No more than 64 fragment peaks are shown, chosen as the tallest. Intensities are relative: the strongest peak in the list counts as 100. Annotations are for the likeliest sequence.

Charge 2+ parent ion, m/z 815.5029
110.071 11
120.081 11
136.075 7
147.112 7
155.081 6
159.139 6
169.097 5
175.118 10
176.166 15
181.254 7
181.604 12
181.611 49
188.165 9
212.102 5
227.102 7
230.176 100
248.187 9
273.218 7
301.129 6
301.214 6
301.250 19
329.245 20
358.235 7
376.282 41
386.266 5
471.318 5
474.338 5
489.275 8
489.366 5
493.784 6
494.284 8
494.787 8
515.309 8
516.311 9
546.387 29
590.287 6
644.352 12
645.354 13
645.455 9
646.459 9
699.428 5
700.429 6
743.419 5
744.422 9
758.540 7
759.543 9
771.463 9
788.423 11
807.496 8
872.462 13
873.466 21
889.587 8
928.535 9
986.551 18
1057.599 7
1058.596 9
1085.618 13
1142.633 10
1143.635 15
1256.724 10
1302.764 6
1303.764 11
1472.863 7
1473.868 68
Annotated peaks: 376.282 y1, 489.366 y2, 546.387 y3, 645.455 y4, 758.540 y5, 329.245 b1, 386.266 b2, 515.309 b3, 644.352 b4, 743.419 b5, 872.462 b6, 301.250 a1
Possible peptides:
* [TMT6plex]-VGEEVEIVGIK[TMT6plex]	99%
PTMs: a TMT 6/10/11-plex tag on the N-terminus and a TMT 6/10/11-plex tag on K11
Elemental formula: C68[13C]8H130N14[15N]2O22
Error: +9.7 ppm
Intensity explained: 21%
Backbone bonds with an ion: 10 of 10
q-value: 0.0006
Observed mass: 1628.991 Da
Order not shown by the fragments: none

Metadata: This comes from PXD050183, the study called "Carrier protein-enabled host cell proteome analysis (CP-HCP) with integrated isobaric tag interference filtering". Taxonomy: Escherichia coli. Proteolysis was carried out with trypsin. The fragmentation method was HCD, and the measurements were made on Orbitrap Fusion.